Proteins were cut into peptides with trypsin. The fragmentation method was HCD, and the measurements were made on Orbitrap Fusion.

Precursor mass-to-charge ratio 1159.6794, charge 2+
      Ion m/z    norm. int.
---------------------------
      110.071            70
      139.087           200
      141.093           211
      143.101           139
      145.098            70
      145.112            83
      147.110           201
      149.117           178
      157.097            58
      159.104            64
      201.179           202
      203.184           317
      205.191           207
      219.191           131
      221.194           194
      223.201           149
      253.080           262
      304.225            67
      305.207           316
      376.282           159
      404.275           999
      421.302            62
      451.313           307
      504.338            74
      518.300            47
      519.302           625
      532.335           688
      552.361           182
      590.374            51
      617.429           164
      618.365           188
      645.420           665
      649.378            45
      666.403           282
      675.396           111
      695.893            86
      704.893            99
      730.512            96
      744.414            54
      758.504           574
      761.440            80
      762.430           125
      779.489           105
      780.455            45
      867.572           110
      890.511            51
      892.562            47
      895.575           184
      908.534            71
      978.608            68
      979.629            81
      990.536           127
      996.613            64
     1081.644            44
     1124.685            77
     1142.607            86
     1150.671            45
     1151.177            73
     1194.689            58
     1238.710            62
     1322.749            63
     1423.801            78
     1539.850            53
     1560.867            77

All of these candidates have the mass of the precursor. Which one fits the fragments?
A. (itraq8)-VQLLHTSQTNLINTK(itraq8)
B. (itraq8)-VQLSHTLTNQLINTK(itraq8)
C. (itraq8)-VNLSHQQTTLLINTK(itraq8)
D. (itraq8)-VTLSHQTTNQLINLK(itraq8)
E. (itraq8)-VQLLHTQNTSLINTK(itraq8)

E; (itraq8)-VQLLHTQNTSLINTK(itraq8). Matched ions (b and y): 16 for A, 10 for B, 7 for C, 2 for D and 18 for E.

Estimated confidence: 99%
Annotation:
ion	m/z
Imm-H	110.071
a1	376.282
b1	404.275
y1	451.313
a2	504.338
b2	532.335
y2	552.361
a3	617.429
b3	645.420
y3-17	649.378
y3	666.403
b10-18(2+)	704.893
a4	730.512
b4	758.504
b11-18(2+)	761.440
y4	779.489
a5	867.572
y5	892.562
b5	895.575
b6-18	978.608
b6	996.613
b7	1124.685
precursor-18(2+)	1150.671
precursor-17(2+)	1151.177
y8	1194.689
b8	1238.710
y9	1322.749
y10	1423.801
b11	1539.850
y11	1560.867